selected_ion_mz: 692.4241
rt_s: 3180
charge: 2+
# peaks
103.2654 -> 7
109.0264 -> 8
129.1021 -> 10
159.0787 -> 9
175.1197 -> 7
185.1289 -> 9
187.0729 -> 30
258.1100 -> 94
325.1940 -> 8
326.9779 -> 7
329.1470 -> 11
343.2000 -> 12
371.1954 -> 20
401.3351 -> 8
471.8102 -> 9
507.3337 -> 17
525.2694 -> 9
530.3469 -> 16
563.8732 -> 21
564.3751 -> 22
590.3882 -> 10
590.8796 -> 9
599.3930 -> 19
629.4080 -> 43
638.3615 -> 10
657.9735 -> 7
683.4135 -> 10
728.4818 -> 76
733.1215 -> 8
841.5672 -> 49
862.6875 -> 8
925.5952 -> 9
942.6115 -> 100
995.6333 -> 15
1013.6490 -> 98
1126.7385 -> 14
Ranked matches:
  GEALATLVVNKLR (prob. 0.99)
Modifications: none
Theoretical neutral mass: 1382.8245 Da
Precursor mass error: +6.6 ppm
Bonds covered: 9 of 12
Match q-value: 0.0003
Neutral mass: 1382.834 Da
Peptide ends: one end was not made by the enzyme
Annotation:
- 159.0787: a2
- 175.1197: y1
- 185.1289: int. AL
- 187.0729: b2
- 258.1100: b3
- 343.2000: a4
- 371.1954: b4
- 471.8102: y8++
- 507.3337: y9++
- 525.2694: b6-H2O
- 530.3469: y4
- 563.8732: y10++
- 564.3751: y10++ M+1
- 590.3882: y11-H2O++
- 590.8796: y11-NH3++
- 599.3930: y11++
- 629.4080: y5
- 638.3615: b7-H2O
- 683.4135: prec-H2O++
- 728.4818: y6
- 841.5672: y7
- 925.5952: y8-NH3
- 942.6115: y8
- 995.6333: y9-H2O
- 1013.6490: y9
- 1126.7385: y10

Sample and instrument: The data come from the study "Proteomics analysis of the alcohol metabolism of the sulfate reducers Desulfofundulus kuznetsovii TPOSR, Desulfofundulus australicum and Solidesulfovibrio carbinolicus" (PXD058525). Recorded for this sample: material: cells; genotype: wild type; treatment: electron donor: ethanol; dose: 20 mM; medium: sulfate basal medium with cobalt and vitamin B12; time: mid-exponential phase. The digestion used trypsin. Run on Orbitrap Exploris 480, fragmented with HCD.